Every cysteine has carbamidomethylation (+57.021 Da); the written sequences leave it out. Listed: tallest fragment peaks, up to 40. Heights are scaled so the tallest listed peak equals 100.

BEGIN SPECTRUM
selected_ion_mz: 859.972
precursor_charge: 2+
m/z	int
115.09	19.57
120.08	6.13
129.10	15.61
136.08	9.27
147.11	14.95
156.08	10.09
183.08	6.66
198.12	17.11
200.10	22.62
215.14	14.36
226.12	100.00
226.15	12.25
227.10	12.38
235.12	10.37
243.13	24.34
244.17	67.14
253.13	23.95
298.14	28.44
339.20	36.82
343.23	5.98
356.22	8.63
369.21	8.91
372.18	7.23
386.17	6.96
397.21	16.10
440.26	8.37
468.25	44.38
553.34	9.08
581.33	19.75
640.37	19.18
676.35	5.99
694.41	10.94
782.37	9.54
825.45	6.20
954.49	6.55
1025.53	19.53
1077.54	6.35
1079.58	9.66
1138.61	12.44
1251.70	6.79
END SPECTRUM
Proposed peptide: PQLELIAENAPEAVPK (0.99)
Chemical formula: C77H127N19O25
Calculated mass: 1717.9251 Da
Intensity explained: 76%
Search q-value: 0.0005
Source protein: MATH and LRR domain-containing protein PFE0570w (LOC118262080, A0A9R0F0W3)
Species: Spodoptera frugiperda
Order not shown by the fragments: P1-Q2, N9-A10, P11-A13
What each peak is:
| m/z | ion |
|---|---|
| 129.10 | y1-18 |
| 147.11 | y1 |
| 198.12 | a2 |
| 215.14 | int LE-28 |
| 226.12 | b2 |
| 227.10 | int PE |
| 243.13 | int LE |
| 244.17 | y2 |
| 298.14 | int APE |
| 339.20 | b3 |
| 343.23 | y3 |
| 356.22 | int LEL |
| 386.17 | int AENA |
| 397.21 | int PEAV |
| 468.25 | b4 |
| 553.34 | a5 |
| 581.33 | b5 |
| 640.37 | y6 |
| 694.41 | b6 |
| 825.45 | y8 |
| 954.49 | y9 |
| 1025.53 | y10 |
| 1079.58 | b10 |
| 1138.61 | y11 |
| 1251.70 | y12 |

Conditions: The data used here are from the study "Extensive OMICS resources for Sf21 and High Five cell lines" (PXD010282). The study's record names Spodoptera frugiperda and Trichoplusia ni. Conditions of this sample: strain: Sf21; material: cells; extract: tryptic peptides, high pH reversed-phase prefractionated; method: MaxQuant Andromeda peak list, HCD FTMS. The protein sample was treated with trypsin for digestion. Charge deconvolution was applied to those fragments whose charge was readable.